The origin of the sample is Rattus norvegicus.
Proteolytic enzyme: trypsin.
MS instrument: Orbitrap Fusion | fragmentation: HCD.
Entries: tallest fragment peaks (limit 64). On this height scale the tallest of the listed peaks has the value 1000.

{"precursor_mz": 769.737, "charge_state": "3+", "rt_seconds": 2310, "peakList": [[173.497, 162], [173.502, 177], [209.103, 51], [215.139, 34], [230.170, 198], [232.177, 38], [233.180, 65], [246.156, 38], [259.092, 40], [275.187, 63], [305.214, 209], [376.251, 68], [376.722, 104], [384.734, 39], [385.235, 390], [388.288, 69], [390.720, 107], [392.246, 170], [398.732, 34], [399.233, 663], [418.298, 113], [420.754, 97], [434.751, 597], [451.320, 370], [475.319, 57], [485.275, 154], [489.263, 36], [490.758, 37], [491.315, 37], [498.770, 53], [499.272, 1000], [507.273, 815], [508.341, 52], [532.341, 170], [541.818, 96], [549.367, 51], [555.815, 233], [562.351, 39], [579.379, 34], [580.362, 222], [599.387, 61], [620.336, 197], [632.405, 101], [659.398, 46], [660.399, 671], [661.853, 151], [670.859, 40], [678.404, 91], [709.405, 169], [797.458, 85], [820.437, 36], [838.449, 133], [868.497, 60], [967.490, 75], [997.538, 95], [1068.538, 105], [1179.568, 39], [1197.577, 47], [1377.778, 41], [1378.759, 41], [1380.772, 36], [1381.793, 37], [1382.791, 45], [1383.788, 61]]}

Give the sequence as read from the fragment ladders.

The precursor has m/z 769.737 and charge 3+, which gives a neutral mass of 2306.189 Da.

y ladder as read from the C-terminus, with water plus a proton (19.018) as the base:
y1 451.320: +432.302 = K(+304.21)
y2 580.362: +129.042 = E
y3 709.405: +129.043 = E
y4 838.449: +129.044 = E
y5 967.490: +129.041 = E
y6 1068.538: +101.048 = T
y7 1197.577: +129.039 = E
Difference between MH+ and the last y ion: 1109.62 = a gap that this step does not resolve

The b series is read from the N-terminus and starts from a proton (1.007):
b1 418.298: +417.291 = L/I with the terminal +304.21
b2 532.341: +114.043 = N
b3 660.399: +128.058 = Q
b4 797.458: +137.059 = H
b5 868.497: +71.039 = A
b6 997.538: +129.041 = E

The complement of y 1197.577 lies 113.09 from b 997.538: L/I

The assignment is (tmtpro)-LNQHAELETEEEEK(tmtpro), and calculation gives its mass as 2306.189 Da. Note that the steps do not separate L from I.

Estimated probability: 0.99
Explained peaks:
mz,ion
209.10,int(HA)
259.09,int(EE)
305.21,whole tag
390.72,b4-17^2+
399.23,b4^2+
418.30,b1
434.75,b5^2+
451.32,y1
490.76,b6-17^2+
499.27,b6^2+
532.34,b2
555.82,b7^2+
562.35,y2-18
580.36,y2
620.34,b8^2+
632.41,a3
660.40,b3
661.85,b9-18^2+
670.86,b9^2+
709.41,y3
797.46,b4
820.44,y4-18
838.45,y4
868.50,b5
967.49,y5
997.54,b6
1068.54,y6
1179.57,y7-18
1197.58,y7